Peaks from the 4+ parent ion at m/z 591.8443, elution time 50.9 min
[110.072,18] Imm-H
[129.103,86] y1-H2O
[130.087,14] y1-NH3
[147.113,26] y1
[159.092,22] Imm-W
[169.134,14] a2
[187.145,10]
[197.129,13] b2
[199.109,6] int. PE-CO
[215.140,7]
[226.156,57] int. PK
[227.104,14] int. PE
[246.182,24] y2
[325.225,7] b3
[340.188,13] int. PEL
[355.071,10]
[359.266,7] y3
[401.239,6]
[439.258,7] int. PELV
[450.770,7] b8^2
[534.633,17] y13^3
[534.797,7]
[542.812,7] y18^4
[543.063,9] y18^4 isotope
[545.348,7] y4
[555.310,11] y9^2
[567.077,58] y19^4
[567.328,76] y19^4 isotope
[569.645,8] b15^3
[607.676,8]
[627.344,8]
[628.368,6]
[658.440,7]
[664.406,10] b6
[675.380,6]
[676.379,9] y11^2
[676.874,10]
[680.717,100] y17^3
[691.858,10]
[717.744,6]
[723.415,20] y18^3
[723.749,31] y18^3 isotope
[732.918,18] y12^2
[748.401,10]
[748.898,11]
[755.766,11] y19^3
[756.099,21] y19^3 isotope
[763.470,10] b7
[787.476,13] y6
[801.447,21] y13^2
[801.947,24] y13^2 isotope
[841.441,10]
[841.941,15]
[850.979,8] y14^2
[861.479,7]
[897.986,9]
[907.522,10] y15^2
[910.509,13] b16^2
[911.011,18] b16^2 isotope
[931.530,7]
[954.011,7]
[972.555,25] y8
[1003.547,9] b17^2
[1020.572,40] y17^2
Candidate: VPKPELVHLLEHGQELWIVK
Assignment confidence: 99%
Competing matches: none
Molecular formula: C112H178N28O28 | Protein's organism: Homo sapiens | Measured neutral mass: 2363.348 Da

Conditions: Source species: Homo sapiens. Protease for the digest: trypsin. Fragmented using HCD.